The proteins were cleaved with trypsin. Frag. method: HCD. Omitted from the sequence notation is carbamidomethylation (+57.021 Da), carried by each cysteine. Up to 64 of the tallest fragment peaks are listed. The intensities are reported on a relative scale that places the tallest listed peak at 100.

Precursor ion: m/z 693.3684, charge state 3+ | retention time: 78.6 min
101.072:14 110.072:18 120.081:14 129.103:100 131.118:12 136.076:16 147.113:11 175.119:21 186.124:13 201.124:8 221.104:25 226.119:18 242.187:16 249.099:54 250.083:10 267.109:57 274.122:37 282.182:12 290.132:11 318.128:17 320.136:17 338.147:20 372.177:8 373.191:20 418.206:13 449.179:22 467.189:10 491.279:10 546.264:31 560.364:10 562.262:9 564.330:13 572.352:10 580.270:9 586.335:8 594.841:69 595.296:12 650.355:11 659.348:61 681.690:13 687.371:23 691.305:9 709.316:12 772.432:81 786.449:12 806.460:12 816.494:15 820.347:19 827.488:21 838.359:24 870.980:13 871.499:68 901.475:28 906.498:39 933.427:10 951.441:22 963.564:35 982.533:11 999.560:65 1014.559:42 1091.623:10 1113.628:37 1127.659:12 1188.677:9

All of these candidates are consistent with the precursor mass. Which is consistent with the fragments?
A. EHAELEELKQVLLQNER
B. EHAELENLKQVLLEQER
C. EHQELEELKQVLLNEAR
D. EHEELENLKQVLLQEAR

It is A, EHAELEELKQVLLQNER.

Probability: 99%
Peak assignments: y6 772.432, y7 871.499, y8 999.560, y5 659.348, b2 267.109, b2-H2O 249.099, y15++ 906.498, y4 546.264, b7 838.359, p-H2O+++ 687.371, b4-H2O 449.179, b8 951.441, y1 175.119, b3 338.147, b7-H2O 820.347, H immonium 110.072, b3-H2O 320.136, internal LK 242.187, Q immonium 101.072, y3 418.206, y14++ 870.980, y9++ 564.330, b10-H2O++ 595.296, y9 1127.659, b6 709.316, y13++ 806.460, y8-NH3 982.533, y16+++ 650.355, b8-H2O 933.427, y8-H2O++ 491.279, b4 467.189, b6-H2O 691.305, b5 580.270, b5-H2O 562.262, internal ELE 372.177